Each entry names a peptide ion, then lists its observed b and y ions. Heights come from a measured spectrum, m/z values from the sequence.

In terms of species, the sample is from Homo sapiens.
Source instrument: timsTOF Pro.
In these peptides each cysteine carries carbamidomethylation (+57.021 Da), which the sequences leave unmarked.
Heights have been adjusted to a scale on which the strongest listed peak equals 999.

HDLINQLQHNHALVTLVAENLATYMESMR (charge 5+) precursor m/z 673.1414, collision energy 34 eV
327.141  989 <y5^2+>
522.234  326 <y4>
593.304  999 <b5>
607.307  968 <b10^2+>
653.275  703 <y5>
675.837  979 <b11^2+>
711.355  775 <b12^2+>
767.897  795 <b13^2+>
816.338  714 <y6>
917.386  408 <y7>
924.497  591 <b16^2+>
962.505  133 <b8>
988.423  703 <y8>
1074.071  958 <b19^2+>

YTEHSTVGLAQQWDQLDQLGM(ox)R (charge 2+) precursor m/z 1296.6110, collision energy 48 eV
719.299  447 <b6>
735.345  999 <y6>
818.368  424 <b7>
848.429  568 <y7>
875.389  454 <b8>
976.488  182 <y8>
988.473  538 <b9>
1091.515  401 <y9>
1315.628  280 <b12>

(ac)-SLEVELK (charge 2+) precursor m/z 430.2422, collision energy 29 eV
260.197  615 <y2>
372.177  154 <b3>
389.239  528 <y3>
471.245  661 <b4>
488.308  830 <y4>
617.350  999 <y5>
730.435  425 <y6>

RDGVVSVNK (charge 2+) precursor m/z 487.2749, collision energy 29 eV
272.135  487 <b2>
428.225  291 <b4>
527.294  427 <b5>
614.326  999 <b6>
702.414  291 <y7>
713.394  367 <b7>
817.441  226 <y8>
827.437  522 <b8>

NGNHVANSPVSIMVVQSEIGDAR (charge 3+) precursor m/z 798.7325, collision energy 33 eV
361.183  426 <y3>
418.204  535 <y4>
438.215  502 <y8^2+>
495.741  488 <b10^2+>
531.289  322 <y5>
539.257  691 <b11^2+>
593.279  241 <b6>
595.799  502 <b12^2+>
602.803  265 <y11^2+>
659.345  407 <y12^2+>
660.331  194 <y6>
661.320  511 <b13^2+>
707.322  445 <b7>
710.854  511 <b14^2+>
747.363  431 <y7>
752.395  483 <y14^2+>
760.388  421 <b15^2+>
794.354  440 <b8>
824.417  734 <b16^2+>
867.933  256 <b17^2+>
875.422  999 <y8>
932.455  431 <b18^2+>
974.490  587 <y9>
986.512  270 <y19^2+>
990.475  312 <b10>
1073.559  256 <y10>
1077.507  374 <b11>
1110.539  369 <b22^2+>
1190.591  606 <b12>
1204.599  336 <y11>
1404.715  734 <y13>
1420.700  275 <b14>

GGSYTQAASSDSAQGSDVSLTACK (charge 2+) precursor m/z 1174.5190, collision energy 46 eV
307.143  771 <y2>
378.181  621 <y3>
479.228  978 <y4>
736.326  685 <b8>
823.358  243 <b9>
893.440  999 <y8>
980.472  450 <y9>
1037.493  278 <y10>
1612.712  335 <y16>
1683.749  221 <y17>